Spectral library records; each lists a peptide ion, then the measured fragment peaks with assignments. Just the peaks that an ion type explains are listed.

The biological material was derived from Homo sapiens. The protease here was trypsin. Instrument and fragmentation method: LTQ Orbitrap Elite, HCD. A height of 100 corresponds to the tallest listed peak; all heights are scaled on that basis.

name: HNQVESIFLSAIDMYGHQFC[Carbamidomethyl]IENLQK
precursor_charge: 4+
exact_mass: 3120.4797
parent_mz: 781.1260
idx	mass	abundance [%]	Ion
1	120.0807	100.0	imm F
2	129.1020	12.3	y1-H2O
3	252.1082	16.3	b2
4	257.1598	14.8	y2-H2O
5	258.1438	21.1	y2-NH3
6	275.1708	16.0	y2
7	339.1528	16.4	b6-H2O 2+
8	380.1669	17.4	b3
9	395.6944	16.8	b7-H2O 2+
10	404.7008	10.9	b7 2+
11	478.2339	11.5	b8 2+
12	479.2343	27.1	b4
13	502.2975	22.7	y4
14	608.2787	27.2	b5
15	631.3412	13.4	y5
16	677.2973	57.9	b6-H2O
17	695.3089	57.3	b6
18	768.8653	11.6	y12 2+
19	790.3831	56.2	b7-H2O
20	808.3931	83.5	b7
21	834.3848	15.6	y13 2+
22	891.8978	20.3	y14 2+
23	892.3989	29.1	y14 2+ 13C
24	904.4557	17.2	y7
25	948.4410	19.7	y15 2+
26	955.4615	66.2	b8
27	1027.4762	23.5	y17 2+
28	1051.5264	19.7	y8
29	1179.5847	14.6	y9
30	1373.6666	14.2	y11
END
Probability correct: 99%

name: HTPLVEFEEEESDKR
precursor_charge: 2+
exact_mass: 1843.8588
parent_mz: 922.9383
idx	mass	abundance [%]	Ion
1	175.1187	31.2	y1
2	183.1492	9.2	internal-PL-CO
3	211.1186	22.9	a2
4	211.1437	13.4	internal-PL
5	239.1134	100.0	b2
6	303.2130	78.7	y2
7	310.2123	5.8	internal-PLV
8	439.2552	7.2	internal-PLVE
9	505.2711	7.9	y4
10	530.3079	5.7	b5-H2O
11	634.3096	7.4	y5
12	763.3578	7.7	y6
13	803.8831	17.4	y13 2+
14	892.4061	10.6	y7
15	913.9310	47.1	precursor-H2O 2+
16	1021.4419	10.3	y8
17	1168.5083	21.9	y9
18	1297.5540	25.1	y10
19	1396.6249	14.8	y11
20	1509.7134	7.2	y12
21	1524.6589	5.7	b13-H2O
22	1606.7574	91.0	y13
END
Probability correct: 99%

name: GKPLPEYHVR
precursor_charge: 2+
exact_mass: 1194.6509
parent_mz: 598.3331
idx	mass	abundance [%]	Ion
1	136.0756	30.2	imm Y
2	169.0966	4.2	b2-NH3
3	175.1186	22.4	y1
4	183.1490	35.4	internal-PL-CO
5	186.1232	9.5	b2
6	211.1439	17.4	internal-PL
7	227.1019	4.5	internal-PE
8	379.2331	4.2	b4-NH3
9	400.7054	32.4	y6 2+
10	574.3106	15.6	y4
11	703.3515	7.3	y5
12	783.3807	5.4	y6-NH3
13	800.4035	100.0	y6
14	913.4871	8.5	y7
15	1010.5411	45.5	y8
END
Probability correct: 99%

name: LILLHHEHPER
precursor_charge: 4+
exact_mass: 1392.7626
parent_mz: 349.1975
idx	mass	abundance [%]	Ion
1	175.1185	47.9	y1
2	199.1799	100.0	a2
3	201.1099	29.6	y3 2+
4	223.1544	8.8	internal-LH-CO
5	227.1745	22.1	b2
6	249.0970	11.2	internal-HE-H2O
7	251.1497	37.3	internal-LH
8	267.1078	20.7	internal-HE
9	275.1242	30.7	internal-HH
10	304.1615	16.3	y2
11	314.4814	27.9	y7 3+
12	352.1751	9.5	y8 3+
13	364.2310	18.5	b6 2+
14	384.1877	12.3	y3-NH3
15	386.1549	27.0	internal-HHE-H2O
16	388.2066	9.0	internal-LHH
17	389.8710	12.3	y9 3+
18	401.2130	75.5	y3
19	402.6896	70.2	y6 2+
20	404.1666	5.6	internal-HHE
21	471.2195	90.8	y7 2+
22	517.2511	9.4	internal-LHHE
23	527.7598	30.8	y8 2+
24	538.2723	64.3	y4
25	541.2281	4.7	internal-HHEH
26	584.3014	16.5	y9 2+
27	649.3056	4.6	y5-H2O
28	667.3140	53.6	y5
29	804.3729	79.9	y6
30	941.4315	8.8	y7
END
Probability correct: 99%

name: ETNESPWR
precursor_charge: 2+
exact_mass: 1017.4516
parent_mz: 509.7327
idx	mass	abundance [%]	Ion
1	167.0810	8.3	internal-SP-H2O
2	175.1187	43.6	y1
3	185.0916	23.8	internal-SP
4	203.1019	12.1	a2
5	213.0867	20.8	b2-H2O
6	216.0975	7.5	internal-TN
7	226.0821	9.7	internal-NE-H2O
8	244.0923	14.4	internal-NE
9	284.1389	7.1	internal-PW
10	327.1285	15.7	b3-H2O
11	344.1709	6.0	y2-NH3
12	361.1969	15.1	y2
13	441.2223	15.0	y3-NH3
14	458.2498	100.0	y3
15	528.2600	8.2	y4-NH3
16	545.2821	90.0	y4
17	656.3141	18.7	y5-H2O
18	674.3239	27.1	y5
19	771.3456	10.4	y6-NH3
20	788.3669	49.7	y6
END
Probability correct: 99%